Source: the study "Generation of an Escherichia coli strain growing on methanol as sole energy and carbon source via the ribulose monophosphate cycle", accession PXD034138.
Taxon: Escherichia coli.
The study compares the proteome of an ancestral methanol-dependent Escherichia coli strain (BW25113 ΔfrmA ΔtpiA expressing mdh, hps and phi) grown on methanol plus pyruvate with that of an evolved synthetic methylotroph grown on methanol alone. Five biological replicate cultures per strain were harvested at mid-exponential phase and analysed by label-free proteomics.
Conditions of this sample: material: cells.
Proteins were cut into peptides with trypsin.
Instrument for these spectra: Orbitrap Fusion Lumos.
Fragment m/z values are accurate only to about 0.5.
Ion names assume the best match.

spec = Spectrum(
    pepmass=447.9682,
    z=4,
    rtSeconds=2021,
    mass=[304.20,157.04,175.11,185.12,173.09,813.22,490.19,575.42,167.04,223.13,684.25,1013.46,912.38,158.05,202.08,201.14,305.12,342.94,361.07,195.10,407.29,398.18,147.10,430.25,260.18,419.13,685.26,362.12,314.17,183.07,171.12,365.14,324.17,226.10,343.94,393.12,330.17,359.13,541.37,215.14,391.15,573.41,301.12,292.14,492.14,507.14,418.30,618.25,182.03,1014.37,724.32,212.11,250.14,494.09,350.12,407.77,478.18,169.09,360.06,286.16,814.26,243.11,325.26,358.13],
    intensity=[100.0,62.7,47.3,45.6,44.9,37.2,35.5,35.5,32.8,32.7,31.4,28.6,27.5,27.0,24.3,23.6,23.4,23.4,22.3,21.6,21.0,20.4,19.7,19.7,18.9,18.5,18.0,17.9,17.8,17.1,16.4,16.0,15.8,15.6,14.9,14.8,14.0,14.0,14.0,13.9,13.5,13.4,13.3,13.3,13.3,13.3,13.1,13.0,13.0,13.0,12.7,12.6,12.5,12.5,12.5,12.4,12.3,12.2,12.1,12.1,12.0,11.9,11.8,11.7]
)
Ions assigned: 175.11: y1, 304.20: y2, 419.13: y3, 490.19: y4, 314.17: y5 2+, 684.25: y6, 813.22: y7, 407.29: y7 2+, 912.38: y8, 1013.46: y9, 507.14: y9 2+, 202.08: b2, 157.04: y1-H2O, 286.16: y2-H2O, 430.25: b8-H2O 2+, 358.13: a4, 685.26: y6 isotope, 814.26: y7 isotope, 1014.37: y9 isotope
Suggested sequence: SNPSYKVTVEGHADER
Probability correct: 99%
Formula: C75H117N23O28; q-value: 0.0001; Protein: Peptidoglycan-associated lipoprotein (pal, P0A913); Protein positions: 97-112; Residues the ladder does not order: S1-N2, P3-V7